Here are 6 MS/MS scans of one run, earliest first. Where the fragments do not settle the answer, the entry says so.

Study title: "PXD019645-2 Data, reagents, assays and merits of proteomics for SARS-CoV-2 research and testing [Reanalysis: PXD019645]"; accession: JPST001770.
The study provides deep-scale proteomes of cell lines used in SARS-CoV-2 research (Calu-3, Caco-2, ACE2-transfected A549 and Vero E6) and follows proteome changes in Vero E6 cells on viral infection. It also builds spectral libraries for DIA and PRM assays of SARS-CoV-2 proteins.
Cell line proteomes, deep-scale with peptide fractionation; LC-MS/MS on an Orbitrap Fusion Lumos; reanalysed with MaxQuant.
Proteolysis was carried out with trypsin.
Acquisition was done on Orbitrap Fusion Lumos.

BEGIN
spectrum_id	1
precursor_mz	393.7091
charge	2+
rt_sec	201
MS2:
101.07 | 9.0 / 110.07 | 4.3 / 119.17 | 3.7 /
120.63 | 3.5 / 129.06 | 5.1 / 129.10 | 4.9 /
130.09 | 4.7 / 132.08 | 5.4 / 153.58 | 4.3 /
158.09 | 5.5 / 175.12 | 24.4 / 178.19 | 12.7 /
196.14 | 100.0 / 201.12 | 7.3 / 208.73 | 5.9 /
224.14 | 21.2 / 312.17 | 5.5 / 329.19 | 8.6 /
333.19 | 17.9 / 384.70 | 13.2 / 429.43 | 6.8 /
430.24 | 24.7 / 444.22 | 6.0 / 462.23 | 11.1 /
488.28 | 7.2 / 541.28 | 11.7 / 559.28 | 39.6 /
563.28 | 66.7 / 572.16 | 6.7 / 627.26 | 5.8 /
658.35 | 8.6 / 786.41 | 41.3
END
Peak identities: 101.07 -> a2, 129.06 -> b2, 158.09 -> y1-NH3, 175.12 -> y1, 312.17 -> y3-NH3, 329.19 -> y3, 384.70 -> precursor-H2O²⁺, 430.24 -> y4, 541.28 -> y5-H2O, 559.28 -> y5, 658.35 -> y6, 786.41 -> precursor
Candidates:
- GAVETGPR - 90%

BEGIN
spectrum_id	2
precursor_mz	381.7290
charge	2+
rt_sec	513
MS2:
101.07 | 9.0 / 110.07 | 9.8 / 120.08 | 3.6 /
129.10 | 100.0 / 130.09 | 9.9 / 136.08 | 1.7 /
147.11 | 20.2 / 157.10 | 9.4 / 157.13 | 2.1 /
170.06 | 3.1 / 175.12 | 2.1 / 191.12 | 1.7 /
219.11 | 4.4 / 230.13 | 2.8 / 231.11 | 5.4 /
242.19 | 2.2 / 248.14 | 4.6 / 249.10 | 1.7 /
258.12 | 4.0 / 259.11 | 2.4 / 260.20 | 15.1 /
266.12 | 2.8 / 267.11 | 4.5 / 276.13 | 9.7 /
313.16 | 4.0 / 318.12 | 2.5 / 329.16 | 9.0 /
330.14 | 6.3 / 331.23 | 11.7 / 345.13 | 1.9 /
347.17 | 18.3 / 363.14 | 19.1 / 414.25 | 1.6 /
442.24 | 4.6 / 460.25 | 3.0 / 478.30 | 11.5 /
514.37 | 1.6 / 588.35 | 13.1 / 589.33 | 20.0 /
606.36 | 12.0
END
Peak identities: 101.07 -> immonium Q, 120.08 -> immonium F, 129.10 -> a2, 130.09 -> y1-NH3, 147.11 -> y1, 157.10 -> b2, 191.12 -> int(FA-CO), 219.11 -> int(FA), 242.19 -> y2-H2O, 248.14 -> int(QF-CO), 260.20 -> y2, 276.13 -> int(QF), 331.23 -> y3, 347.17 -> int(QFA), 460.25 -> int(QFAL), 478.30 -> y4, 589.33 -> y5-NH3, 606.36 -> y5
Candidates:
- GVQFALK - 90%

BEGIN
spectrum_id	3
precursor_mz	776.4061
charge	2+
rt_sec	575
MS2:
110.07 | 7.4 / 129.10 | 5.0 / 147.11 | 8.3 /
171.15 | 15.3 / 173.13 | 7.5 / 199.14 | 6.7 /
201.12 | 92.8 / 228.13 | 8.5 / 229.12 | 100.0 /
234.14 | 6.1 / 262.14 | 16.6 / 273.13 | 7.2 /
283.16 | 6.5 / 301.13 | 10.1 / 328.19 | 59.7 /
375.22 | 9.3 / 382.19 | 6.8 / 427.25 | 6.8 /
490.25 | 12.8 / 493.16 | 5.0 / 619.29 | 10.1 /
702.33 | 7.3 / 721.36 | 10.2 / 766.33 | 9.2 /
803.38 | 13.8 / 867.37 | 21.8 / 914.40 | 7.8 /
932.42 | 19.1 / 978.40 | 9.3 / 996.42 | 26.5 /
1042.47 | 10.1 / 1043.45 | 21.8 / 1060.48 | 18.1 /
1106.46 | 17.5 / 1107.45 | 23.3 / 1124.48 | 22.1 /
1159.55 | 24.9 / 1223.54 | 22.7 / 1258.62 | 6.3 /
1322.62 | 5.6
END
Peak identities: none made
Candidates: not identified

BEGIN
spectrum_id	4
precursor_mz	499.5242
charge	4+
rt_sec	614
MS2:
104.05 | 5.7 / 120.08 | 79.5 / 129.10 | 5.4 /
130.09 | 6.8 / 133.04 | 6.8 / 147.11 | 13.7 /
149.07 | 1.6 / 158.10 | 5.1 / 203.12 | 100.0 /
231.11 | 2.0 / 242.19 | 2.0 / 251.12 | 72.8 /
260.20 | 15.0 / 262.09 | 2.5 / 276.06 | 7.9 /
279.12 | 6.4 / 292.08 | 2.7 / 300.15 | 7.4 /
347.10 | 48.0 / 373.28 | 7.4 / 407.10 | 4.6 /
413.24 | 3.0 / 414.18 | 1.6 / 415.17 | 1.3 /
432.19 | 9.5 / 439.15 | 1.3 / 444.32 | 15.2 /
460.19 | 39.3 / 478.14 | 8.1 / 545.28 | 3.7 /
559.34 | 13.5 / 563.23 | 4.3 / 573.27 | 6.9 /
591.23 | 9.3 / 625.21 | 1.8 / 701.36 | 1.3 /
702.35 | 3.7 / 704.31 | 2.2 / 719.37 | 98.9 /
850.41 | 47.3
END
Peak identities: none made
Candidates: no reliable match

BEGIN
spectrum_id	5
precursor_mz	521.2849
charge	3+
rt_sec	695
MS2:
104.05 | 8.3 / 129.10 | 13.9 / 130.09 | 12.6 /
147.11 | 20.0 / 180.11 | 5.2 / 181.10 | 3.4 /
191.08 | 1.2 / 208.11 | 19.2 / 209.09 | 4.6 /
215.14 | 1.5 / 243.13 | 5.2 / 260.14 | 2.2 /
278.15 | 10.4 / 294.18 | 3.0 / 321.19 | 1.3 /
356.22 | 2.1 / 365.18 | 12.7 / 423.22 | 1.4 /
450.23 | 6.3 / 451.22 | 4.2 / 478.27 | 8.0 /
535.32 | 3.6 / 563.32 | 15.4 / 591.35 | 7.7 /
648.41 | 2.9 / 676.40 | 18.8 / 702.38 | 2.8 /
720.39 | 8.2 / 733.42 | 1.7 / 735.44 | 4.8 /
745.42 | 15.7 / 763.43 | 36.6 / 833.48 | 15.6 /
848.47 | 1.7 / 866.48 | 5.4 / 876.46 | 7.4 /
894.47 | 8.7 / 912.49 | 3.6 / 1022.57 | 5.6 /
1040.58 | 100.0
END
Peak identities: none made
Candidates: no peptide assigned

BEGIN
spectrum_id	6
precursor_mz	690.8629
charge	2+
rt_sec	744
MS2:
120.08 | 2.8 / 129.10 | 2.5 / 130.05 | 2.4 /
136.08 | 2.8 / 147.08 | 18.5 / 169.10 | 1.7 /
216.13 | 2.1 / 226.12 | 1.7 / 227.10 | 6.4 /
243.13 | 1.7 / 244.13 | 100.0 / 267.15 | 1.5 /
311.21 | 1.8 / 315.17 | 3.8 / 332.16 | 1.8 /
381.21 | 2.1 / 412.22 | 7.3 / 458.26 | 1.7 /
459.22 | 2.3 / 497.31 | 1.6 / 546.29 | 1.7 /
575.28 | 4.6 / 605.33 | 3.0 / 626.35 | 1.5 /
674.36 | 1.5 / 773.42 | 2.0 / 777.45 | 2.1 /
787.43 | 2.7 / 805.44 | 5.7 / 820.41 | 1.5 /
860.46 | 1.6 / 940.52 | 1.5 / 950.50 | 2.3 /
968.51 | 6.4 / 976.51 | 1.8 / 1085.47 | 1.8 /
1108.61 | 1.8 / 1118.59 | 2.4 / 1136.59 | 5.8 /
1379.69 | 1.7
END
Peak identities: none made
Candidates: no reliable match